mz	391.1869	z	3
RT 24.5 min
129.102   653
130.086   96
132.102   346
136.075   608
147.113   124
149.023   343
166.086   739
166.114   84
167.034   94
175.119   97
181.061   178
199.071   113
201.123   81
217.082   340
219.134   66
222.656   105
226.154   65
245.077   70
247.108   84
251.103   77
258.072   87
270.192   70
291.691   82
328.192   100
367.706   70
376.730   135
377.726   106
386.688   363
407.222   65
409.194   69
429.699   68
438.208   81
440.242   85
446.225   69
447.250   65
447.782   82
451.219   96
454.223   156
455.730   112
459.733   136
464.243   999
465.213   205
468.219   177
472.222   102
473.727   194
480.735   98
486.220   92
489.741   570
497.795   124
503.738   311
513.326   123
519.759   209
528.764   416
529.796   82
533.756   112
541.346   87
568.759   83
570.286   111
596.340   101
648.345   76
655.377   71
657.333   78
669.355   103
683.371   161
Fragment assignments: y_1 166.09, y_5 657.33, y_6^2 407.22, y_7^2 464.24, y_8^2 528.76, b_2 245.08, b_6^2 386.69, b_7^2 468.22, b_8^2 503.74, y_7-17^2 455.73, y_8-18^2 519.76, a_2 217.08, Y immonium 136.08
Plausible peptides:
- DENRTRYAF 0.99
Chemical formula: C50H74N16O17
Theoretical neutral mass: 1170.5418 Da
Precursor error: -2.5 ppm
Backbone bonds with an ion: 7 of 8
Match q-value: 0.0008
Protein: RNA-binding protein 12B (RBM12B, Q8IXT5)
Location: 320-328
Organism: Homo sapiens
Observed mass: 1170.539 Da

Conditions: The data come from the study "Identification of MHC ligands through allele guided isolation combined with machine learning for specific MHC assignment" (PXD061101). Sample organism: Homo sapiens. Sample conditions: strain: LP-1; material: cell line MHC class I immunopeptides; extract: 20% acetonitrile C18 elution. Take into account that no protease digestion was applied to these peptides. Instrument and fragmentation method: Q Exactive, HCD.